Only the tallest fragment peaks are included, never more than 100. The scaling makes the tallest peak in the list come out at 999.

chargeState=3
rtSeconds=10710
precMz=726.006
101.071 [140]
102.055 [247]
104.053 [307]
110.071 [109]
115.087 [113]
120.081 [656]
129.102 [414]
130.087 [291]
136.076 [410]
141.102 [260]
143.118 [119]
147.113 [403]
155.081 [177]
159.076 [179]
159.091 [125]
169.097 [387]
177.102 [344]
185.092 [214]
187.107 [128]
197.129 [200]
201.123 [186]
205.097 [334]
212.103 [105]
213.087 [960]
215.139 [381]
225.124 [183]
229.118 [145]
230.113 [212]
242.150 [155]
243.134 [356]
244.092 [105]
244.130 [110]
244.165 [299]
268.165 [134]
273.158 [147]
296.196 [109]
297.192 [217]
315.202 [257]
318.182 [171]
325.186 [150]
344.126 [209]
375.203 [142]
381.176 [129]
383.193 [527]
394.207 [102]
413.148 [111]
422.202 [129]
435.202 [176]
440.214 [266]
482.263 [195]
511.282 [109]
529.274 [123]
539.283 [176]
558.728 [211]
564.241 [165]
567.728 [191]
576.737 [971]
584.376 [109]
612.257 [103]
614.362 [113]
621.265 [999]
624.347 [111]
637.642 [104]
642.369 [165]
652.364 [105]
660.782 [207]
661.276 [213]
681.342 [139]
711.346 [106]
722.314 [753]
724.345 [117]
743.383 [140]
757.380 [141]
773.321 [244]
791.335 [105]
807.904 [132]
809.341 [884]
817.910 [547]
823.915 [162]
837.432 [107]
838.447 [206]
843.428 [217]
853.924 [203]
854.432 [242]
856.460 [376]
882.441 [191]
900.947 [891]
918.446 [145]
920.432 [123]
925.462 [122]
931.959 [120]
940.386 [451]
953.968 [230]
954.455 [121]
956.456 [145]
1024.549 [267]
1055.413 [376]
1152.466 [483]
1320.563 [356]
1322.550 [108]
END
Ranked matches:
* GFIGPGIDVPAPDMSTGEREM | 0.99
Modifications: none; Chemical formula: C93H146N24O32S2; Source protein: Glutamate dehydrogenase 1, mitochondrial (GLUD1, P00367); Location: 213-233; Precursor neutral mass: 2174.996 Da; Order not shown by the fragments: G1-F2, P5-G6, I7-V9, R19-M21
Annotated peaks:
mz,ion
102.055,imm E
104.053,imm M
120.081,imm F
177.102,a(2)
205.097,b(2)
212.103,int. GPG
268.165,int. IGP
318.182,b(3)
325.186,int. IGPG
344.126,int. PDM
375.203,b(4)
381.176,int. PAPD
383.193,int. PGID
435.202,y(3)
482.263,int. PGIDV
529.274,b(6)
564.241,y(4)
567.728,y(10)-H2O^2
576.737,y(10)^2
612.257,y(11)^2
621.265,y(5)
624.347,b(7)-H2O
660.782,y(12)^2
722.314,y(6)
791.335,y(7)-H2O
809.341,y(7)
838.447,b(9)-H2O
856.460,b(9)
940.386,y(8)
1024.549,b(11)
1055.413,y(9)
1152.466,y(10)
1320.563,y(12)

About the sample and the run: The sample material stems from Homo sapiens. Recorded for this sample: material: colorectal tissue, microdissected cells (FFPE); clinical group: adenoma. Precursor fragmentation: HCD.